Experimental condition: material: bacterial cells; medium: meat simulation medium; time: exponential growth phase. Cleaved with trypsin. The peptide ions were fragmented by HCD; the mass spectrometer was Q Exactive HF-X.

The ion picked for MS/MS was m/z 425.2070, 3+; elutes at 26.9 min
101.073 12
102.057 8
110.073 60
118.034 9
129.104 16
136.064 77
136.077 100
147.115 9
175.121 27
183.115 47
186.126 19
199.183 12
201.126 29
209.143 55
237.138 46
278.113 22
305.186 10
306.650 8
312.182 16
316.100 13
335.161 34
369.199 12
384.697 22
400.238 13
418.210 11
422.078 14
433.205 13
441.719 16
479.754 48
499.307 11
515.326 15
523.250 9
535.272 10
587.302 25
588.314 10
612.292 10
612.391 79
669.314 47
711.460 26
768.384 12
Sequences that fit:
#1 EVYNVGGHNER | firm, 99%
Mods: none
Formula: C53H80N18O19
Mass error: +11.3 ppm
Cleavage: one end was not made by the enzyme
Residues the ladder does not order: E1-V2, G7-H8, N9-E10
Assignments:
ion	m/z
y1	175.121
y3	418.210
y5	612.292
y5++	306.650
y6	669.314
y6++	335.161
y7	768.384
y7++	384.697
y8++	441.719
y9++	523.250
y8-NH3++	433.205
a1	102.057
a2	201.126
imm. H	110.073
imm. Y	136.077